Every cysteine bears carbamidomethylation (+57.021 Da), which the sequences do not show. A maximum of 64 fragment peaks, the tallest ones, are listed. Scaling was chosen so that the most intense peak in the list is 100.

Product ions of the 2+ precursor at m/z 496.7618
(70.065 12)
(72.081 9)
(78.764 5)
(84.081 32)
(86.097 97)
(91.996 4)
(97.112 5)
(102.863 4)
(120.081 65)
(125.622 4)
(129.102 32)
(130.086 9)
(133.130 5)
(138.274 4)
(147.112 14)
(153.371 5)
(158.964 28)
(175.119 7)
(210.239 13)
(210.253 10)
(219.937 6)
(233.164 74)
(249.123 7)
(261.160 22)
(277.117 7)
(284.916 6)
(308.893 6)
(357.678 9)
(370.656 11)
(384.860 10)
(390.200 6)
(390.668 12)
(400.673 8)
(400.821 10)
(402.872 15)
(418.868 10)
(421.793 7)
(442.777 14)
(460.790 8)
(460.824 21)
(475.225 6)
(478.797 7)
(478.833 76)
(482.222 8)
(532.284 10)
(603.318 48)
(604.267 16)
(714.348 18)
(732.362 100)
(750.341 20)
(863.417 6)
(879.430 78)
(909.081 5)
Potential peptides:
* LFEANRDK: 0.99
Monoisotopic mass: 991.5087 Da
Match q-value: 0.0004
Measured neutral mass: 991.509 Da
Annotated peaks:
- 147.112: y1
- 532.284: y4
- 603.318: y5
- 732.362: y6
- 879.430: y7
- 261.160: b2
- 390.200: b3
- 129.102: y1-H2O
- 130.086: y1-NH3
- 357.678: b6-NH3^2+
- 233.164: a2
- 249.123: internal FE-CO
- 277.117: internal FE
- 84.081: immonium K-NH3
- 86.097: immonium L/I
- 120.081: immonium F

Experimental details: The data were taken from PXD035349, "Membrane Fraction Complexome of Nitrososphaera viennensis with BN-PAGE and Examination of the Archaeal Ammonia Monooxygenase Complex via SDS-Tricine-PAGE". Biological source: Nitrososphaera viennensis EN76. Sample conditions: strain: EN76; material: membrane fraction; medium: freshwater medium with ammonium chloride and pyruvate; setting: continuous bioreactor culture; extract: n-dodecyl-beta-D-maltoside solubilised membrane proteins, gel bands. Cleavage enzyme: trypsin. Instrument = Q Exactive HF. The peak lists were processed by MaxQuant, which moves fragments of known charge to their 1+ m/z.